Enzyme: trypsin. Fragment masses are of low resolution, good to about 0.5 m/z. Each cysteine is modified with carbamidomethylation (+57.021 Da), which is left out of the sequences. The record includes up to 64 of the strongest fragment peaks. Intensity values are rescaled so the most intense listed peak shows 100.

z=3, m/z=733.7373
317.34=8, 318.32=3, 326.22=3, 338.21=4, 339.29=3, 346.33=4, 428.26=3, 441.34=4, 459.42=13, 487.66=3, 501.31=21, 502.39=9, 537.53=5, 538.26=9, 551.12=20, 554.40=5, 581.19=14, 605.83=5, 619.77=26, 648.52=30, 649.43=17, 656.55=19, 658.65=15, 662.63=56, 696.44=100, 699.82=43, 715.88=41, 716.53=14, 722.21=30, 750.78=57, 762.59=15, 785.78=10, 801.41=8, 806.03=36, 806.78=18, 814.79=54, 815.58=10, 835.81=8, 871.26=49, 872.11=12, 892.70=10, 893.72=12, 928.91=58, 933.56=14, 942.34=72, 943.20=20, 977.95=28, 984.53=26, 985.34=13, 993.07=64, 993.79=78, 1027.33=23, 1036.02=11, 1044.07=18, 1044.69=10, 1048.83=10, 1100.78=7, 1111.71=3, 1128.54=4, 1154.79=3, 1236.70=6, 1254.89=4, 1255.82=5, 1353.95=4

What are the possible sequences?
LTEDIQGKVDRLNSVVDAVK [0.99]

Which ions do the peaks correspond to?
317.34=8 y3, 318.32=3 ?, 326.22=3 b3-H2O, 338.21=4 ?, 339.29=3 ?, 346.33=4 ?, 428.26=3 ?, 441.34=4 b4-H2O, 459.42=13 b4, 487.66=3 ?, 501.31=21 ?, 502.39=9 ?, 537.53=5 ?, 538.26=9 ?, 551.12=20 y10 2+, 554.40=5 b5-H2O, 581.19=14 y16 3+, 605.83=5 ?, 619.77=26 ?, 648.52=30 ?, 649.43=17 ?, 656.55=19 ?, 658.65=15 ?, 662.63=56 y18 3+, 696.44=100 y19 3+, 699.82=43 ?, 715.88=41 ?, 716.53=14 ?, 722.21=30 y13 2+, 750.78=57 y14 2+, 762.59=15 ?, 785.78=10 b14 2+, 801.41=8 ?, 806.03=36 ?, 806.78=18 ?, 814.79=54 y15 2+, 815.58=10 ?, 835.81=8 ?, 871.26=49 y16 2+, 872.11=12 ?, 892.70=10 ?, 893.72=12 ?, 928.91=58 y17 2+, 933.56=14 ?, 942.34=72 b17 2+, 943.20=20 ?, 977.95=28 b18 2+, 984.53=26 b9, 985.34=13 b9 iso1, 993.07=64 y18 2+, 993.79=78 ?, 1027.33=23 b19 2+, 1036.02=11 ?, 1044.07=18 ?, 1044.69=10 ?, 1048.83=10 ?, 1100.78=7 y10, 1111.71=3 ?, 1128.54=4 ?, 1154.79=3 ?, 1236.70=6 ?, 1254.89=4 ?, 1255.82=5 b11, 1353.95=4 ?

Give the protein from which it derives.
UPF0478 protein SAV1739 (SAV1739, Q99TC5), residues 65 to 84.

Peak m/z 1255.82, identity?
The ion observed at m/z 1255.82 is b11. It represents the first 11 residues (LTEDIQGKVDR), charge 1+.

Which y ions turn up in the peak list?
y3, y10, y13, y14, y15, y16, y17, y18 and y19.